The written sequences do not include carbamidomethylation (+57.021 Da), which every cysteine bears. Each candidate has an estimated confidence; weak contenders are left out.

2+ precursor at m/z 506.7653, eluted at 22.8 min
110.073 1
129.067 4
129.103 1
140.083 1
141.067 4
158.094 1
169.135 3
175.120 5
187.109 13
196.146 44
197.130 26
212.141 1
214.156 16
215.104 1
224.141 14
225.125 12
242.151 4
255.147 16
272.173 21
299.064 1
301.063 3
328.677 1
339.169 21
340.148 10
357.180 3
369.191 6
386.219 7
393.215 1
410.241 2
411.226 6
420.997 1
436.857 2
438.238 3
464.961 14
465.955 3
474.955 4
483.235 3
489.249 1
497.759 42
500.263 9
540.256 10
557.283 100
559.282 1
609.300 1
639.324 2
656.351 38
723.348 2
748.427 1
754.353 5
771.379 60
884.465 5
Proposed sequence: QLDVGNNPR [99%]
Mods: none
Chemical formula: C41H69N15O15
Monoisotopic mass: 1011.5098 Da
Precursor mass error: +6.2 ppm
Share of listed intensity explained: 77%
Backbone bonds with an ion: 8 of 8
From protein: Activin receptor type-1 (ACVR1, Q04771)
Residues: 367-375
Organism: Homo sapiens
Order taken from the database: none
Peak assignments: y1-NH3 = 158.094, y1 = 175.120, int(DV-CO) = 187.109, a2 = 214.156, int(DV) = 215.104, b2-H2O = 224.141, b2-NH3 = 225.125, b2 = 242.151, y2-NH3 = 255.147, y2 = 272.173, y6(2+) = 328.677, b3-H2O = 339.169, b3-NH3 = 340.148, b3 = 357.180, y3-NH3 = 369.191, y3 = 386.219, b4-H2O = 438.238, y4-NH3 = 483.235, precursor-H2O(2+) = 497.759, y4 = 500.263, y5-NH3 = 540.256, y5 = 557.283, b6-H2O = 609.300, y6-NH3 = 639.324, y6 = 656.351, b7-H2O = 723.348, y7-NH3 = 754.353, y7 = 771.379, y8 = 884.465

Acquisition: Material from Homo sapiens was analysed. Fragmented by HCD.